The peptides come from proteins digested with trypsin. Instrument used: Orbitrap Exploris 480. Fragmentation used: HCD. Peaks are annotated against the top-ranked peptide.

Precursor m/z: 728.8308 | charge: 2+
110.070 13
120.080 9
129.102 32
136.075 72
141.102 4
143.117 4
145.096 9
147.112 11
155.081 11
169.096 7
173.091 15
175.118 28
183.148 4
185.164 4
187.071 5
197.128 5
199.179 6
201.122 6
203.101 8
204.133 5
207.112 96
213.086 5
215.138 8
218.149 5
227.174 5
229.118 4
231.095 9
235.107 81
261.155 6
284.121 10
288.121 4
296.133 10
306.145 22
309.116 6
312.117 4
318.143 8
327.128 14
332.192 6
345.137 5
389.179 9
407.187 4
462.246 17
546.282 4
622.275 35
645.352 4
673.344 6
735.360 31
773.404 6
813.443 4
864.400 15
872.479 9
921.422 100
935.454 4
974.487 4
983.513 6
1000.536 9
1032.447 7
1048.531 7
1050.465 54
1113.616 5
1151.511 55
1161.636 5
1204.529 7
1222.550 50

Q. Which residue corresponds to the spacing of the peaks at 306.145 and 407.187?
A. The peaks are 101.042 apart, matching threonine (T) with residue mass 101.048.

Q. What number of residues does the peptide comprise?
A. Number of residues: 13.

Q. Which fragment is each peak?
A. Y immonium = 136.075; internal AT-CO = 145.096; internal AT-H2O = 155.081; internal AT = 173.091; y1 = 175.118; internal EG = 187.071; internal TE-CO = 203.101; a2 = 207.112; internal TE-H2O = 213.086; internal TE = 231.095; b2 = 235.107; b3 = 306.145; b4-H2O = 389.179; b4 = 407.187; y4 = 462.246; y5 = 622.275; y6 = 735.360; y7 = 864.400; y8 = 921.422; y9-H2O = 1032.447; y9 = 1050.465; y11-H2O = 1204.529; y11 = 1222.550

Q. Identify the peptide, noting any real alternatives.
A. AYATEGEIC[Carbamidomethyl]GVMR
Probability: 0.99
Also possible: n/a
Probably mixed in: ESQIQVQVDVAGGK (2+, m/z 729.38): y1 = 147.112; y2 = 204.133; y3 = 261.155; y4 = 332.192; b3 = 345.137; y6 = 546.282; y7 = 645.352; y9 = 872.479; y10 = 1000.536; y11 = 1113.616